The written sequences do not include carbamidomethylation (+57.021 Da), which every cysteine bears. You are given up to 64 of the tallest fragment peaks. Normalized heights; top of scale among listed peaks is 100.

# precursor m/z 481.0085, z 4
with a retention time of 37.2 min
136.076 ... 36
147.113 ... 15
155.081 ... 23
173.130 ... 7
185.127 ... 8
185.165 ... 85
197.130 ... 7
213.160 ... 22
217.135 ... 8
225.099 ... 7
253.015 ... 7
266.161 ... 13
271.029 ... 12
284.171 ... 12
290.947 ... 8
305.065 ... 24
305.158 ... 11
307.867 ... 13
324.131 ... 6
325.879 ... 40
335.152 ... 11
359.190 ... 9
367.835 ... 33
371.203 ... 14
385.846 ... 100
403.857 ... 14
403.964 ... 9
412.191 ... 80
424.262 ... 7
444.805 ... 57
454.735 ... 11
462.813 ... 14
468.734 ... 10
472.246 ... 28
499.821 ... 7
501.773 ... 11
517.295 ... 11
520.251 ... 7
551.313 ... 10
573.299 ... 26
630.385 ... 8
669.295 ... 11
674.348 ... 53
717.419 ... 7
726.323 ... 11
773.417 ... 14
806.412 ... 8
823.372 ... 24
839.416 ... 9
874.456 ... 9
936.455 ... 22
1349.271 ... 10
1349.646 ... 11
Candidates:
1) VLPGPFTHADIVTTTSHK, confident
PTMs: none
Chemical formula: C87H137N23O26
Calculated mass: 1920.0105 Da
Protein match: Serine hydroxymethyltransferase (SMACR_07643, A0A8S8ZYD5)
Residues: 292-309
Order taken from the database: V1-L2, G4-I11
Peak annotations:
- 147.11: y(1)
- 185.17: a(2)
- 213.16: b(2)
- 266.16: y(2)-H2O
- 284.17: y(2)
- 324.13: int(HAD)
- 371.20: y(3)
- 472.25: y(4)
- 573.30: y(5)
- 669.30: int(PFTHAD)
- 674.35: y(6)
- 773.42: y(7)
- 806.41: y(15)++

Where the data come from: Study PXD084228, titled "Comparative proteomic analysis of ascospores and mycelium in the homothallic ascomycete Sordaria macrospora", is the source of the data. Material from Sordaria macrospora was analysed. Recorded for this sample: genotype: wild type; medium: SWG medium. Proteins were digested with trypsin. Tandem mass spectra were obtained on Q Exactive HF by means of HCD fragmentation.